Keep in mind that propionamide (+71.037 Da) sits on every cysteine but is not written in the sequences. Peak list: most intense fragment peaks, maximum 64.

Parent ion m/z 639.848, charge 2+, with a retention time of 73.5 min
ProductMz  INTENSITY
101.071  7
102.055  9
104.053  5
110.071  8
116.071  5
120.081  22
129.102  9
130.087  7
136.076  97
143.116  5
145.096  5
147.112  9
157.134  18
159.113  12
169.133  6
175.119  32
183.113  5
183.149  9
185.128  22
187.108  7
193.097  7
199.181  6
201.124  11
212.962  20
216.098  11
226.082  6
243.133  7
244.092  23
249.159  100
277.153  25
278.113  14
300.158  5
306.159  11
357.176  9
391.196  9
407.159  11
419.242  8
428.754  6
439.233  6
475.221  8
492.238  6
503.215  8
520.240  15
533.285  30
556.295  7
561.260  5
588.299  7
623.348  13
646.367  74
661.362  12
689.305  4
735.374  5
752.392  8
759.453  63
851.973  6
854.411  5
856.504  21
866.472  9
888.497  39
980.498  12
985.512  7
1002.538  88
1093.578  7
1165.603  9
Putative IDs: {"LYNEIINLMR": "99%"}
Molecular formula: C57H95N15O16S | Calculated monoisotopic mass: 1277.6802 Da | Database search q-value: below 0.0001 | Source protein: Lipase (LIPA, A6H713)
Marked peaks: 175.119 [y1], 306.159 [y2], 419.242 [y3], 533.285 [y4], 646.367 [y5], 759.453 [y6], 888.497 [y7], 1002.538 [y8], 1165.603 [y9], 277.153 [b2], 391.196 [b3], 520.240 [b4], 985.512 [y8-NH3], 503.215 [b4-NH3], 249.159 [a2], 216.098 [internal NE-CO], 226.082 [internal NE-H2O], 243.133 [internal EI], 244.092 [internal NE], 278.113 [internal YN], 357.176 [internal NEI], 407.159 [internal YNE], 102.055 [immonium E], 104.053 [immonium M], 136.076 [immonium Y]

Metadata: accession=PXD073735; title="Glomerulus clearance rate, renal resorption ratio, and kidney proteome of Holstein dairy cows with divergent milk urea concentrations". The sample derives from Bos taurus. Conditions of this sample: strain: German Holstein; material: kidney cortex and medulla; medium: total mixed ration, 15% crude protein. Proteolysis was carried out with trypsin. Acquisition was done on Q Exactive HF.